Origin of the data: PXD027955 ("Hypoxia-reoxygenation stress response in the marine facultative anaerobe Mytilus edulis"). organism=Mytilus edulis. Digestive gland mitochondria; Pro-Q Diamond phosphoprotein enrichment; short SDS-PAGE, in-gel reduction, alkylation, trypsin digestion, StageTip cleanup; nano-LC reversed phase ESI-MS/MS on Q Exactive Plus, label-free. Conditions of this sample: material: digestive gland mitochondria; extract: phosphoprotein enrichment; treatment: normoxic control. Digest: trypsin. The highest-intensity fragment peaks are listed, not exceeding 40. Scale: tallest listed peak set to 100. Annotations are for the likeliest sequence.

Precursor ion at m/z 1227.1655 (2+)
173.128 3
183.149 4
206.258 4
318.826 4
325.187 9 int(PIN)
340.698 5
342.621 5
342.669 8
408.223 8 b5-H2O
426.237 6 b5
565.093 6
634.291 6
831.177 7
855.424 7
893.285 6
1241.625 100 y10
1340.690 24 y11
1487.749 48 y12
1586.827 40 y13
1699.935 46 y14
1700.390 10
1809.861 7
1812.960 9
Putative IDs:
- GGTPINTIIVFVPQQEAWVVER | 0.90
PTMs: none; Matched intensity: 76%; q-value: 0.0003; Protein match: Uncharacterized protein C16G5.07c,Stomatin-like protein 2, mitochondrial (MEDL_5440, A0A8S3Q175); Protein positions: 29-50; Observed mass: 2452.316 Da; Order not fixed by the main ion series: G1-I5, N6-I8, P13-R22